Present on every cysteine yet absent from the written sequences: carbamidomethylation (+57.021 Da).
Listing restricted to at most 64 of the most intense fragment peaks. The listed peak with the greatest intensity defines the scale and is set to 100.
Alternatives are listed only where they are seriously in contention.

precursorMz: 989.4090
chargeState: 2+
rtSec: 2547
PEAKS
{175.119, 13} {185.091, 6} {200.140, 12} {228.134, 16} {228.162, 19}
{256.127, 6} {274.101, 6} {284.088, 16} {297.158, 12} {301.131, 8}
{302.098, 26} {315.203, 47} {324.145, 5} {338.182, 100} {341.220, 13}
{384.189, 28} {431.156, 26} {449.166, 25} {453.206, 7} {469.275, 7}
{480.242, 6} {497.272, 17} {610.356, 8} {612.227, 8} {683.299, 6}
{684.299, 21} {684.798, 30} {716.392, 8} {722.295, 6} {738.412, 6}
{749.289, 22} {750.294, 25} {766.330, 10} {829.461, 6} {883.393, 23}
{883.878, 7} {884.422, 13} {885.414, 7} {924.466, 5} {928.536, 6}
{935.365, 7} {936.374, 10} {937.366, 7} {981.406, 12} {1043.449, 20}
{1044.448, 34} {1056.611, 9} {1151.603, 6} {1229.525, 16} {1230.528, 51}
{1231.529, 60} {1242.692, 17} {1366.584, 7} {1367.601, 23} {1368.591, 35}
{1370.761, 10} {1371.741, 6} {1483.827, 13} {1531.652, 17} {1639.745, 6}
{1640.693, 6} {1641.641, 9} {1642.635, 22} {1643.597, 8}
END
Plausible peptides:
1) [Formyl]-ADSFYHWCSLTEDYR (0.85)
2) other (0.15)
Explained intensity: 29% | Cleavages seen: 9 of 14 | From protein: Fibronectin type-II domain-containing protein (A0A3Q2HEG1) | Location: 73-87 | Species: Equus caballus
Explained peaks: [(175.119, "y1"), (274.101, "a3"), (284.088, "b3-H2O"), (302.098, "b3"), (338.182, "y2"), (431.156, "b4-H2O"), (449.166, "b4"), (453.206, "y3"), (612.227, "b5"), (683.299, "y5"), (749.289, "b6"), (935.365, "b7"), (1043.449, "y8"), (1229.525, "y9"), (1366.584, "y10")]

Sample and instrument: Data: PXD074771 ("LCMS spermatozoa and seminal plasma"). The sample originates from Equus caballus. Recorded for this sample: material: seminal plasma. Proteins were subjected to digestion with trypsin. Run on Q Exactive HF, fragmented with HCD.